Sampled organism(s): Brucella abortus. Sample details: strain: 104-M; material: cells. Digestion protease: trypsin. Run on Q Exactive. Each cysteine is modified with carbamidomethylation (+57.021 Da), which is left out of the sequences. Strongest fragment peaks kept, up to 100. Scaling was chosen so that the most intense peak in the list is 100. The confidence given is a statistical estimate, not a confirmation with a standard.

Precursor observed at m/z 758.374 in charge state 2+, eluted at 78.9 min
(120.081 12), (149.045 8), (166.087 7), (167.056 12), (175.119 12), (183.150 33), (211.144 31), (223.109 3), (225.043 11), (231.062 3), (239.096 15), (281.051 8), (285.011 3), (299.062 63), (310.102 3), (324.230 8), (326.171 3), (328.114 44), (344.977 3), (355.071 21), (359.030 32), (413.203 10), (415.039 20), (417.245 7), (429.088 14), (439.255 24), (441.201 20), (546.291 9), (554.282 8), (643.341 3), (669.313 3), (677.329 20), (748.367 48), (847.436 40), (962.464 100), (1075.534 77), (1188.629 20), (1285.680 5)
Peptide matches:
#1 DDPLLDVAMELER: firm, 99%
Modifications: none
Molecular formula: C64H106N16O24S
Share of listed intensity explained: 60%
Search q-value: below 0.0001
Source protein: Citrate synthase (gltA, Q57CZ1)
Position in protein: 334-346
Neutral mass: 1514.733 Da
Order not shown by the fragments: L11-E12
Ions assigned:
| m/z | ion |
|---|---|
| 175.119 | y1 |
| 183.150 | int. PL-CO |
| 211.144 | int. PL |
| 231.062 | b2 |
| 310.102 | b3-H2O |
| 324.230 | int. PLL |
| 326.171 | int. DPL |
| 328.114 | b3 |
| 413.203 | a4 |
| 417.245 | y3 |
| 439.255 | int. DPLL |
| 441.201 | b4 |
| 546.291 | y4 |
| 554.282 | b5 |
| 643.341 | y11++ |
| 669.313 | b6 |
| 677.329 | y5 |
| 748.367 | y6 |
| 847.436 | y7 |
| 962.464 | y8 |
| 1188.629 | y10 |
| 1285.680 | y11 |